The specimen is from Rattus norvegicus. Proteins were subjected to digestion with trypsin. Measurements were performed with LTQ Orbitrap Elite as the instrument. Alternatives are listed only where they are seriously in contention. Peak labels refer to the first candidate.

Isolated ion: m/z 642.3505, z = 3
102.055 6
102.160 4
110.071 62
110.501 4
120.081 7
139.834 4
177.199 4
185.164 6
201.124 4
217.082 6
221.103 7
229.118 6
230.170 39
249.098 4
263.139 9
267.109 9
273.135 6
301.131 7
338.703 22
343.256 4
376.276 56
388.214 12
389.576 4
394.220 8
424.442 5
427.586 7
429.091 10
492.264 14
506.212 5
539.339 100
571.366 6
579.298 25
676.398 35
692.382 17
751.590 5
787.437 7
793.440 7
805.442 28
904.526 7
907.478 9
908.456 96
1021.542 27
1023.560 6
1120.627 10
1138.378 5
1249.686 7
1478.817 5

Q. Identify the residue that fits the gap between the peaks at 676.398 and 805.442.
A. The peaks are 129.044 apart, matching glutamate (E) with residue mass 129.043.

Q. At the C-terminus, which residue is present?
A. The residue is lysine (K).

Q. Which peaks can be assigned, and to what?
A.
376.276	y1
539.339	y2
676.398	y3
338.703	y3(2+)
805.442	y4
492.264	b2
579.298	b3
692.382	b4
908.456	b6
1021.542	b7
787.437	y4-H2O
394.220	y4-H2O(2+)
201.124	int SL
217.082	int TD
229.118	int DL
249.098	int EH-H2O
267.109	int EH
273.135	int HY-CO
301.131	int HY
102.055	Imm-E
110.071	Imm-H
120.081	Imm-F
230.170	intact tag

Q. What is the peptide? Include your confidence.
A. [+229.1629]-FDSLTDLVEHYK[+229.1629] (firm, 99%)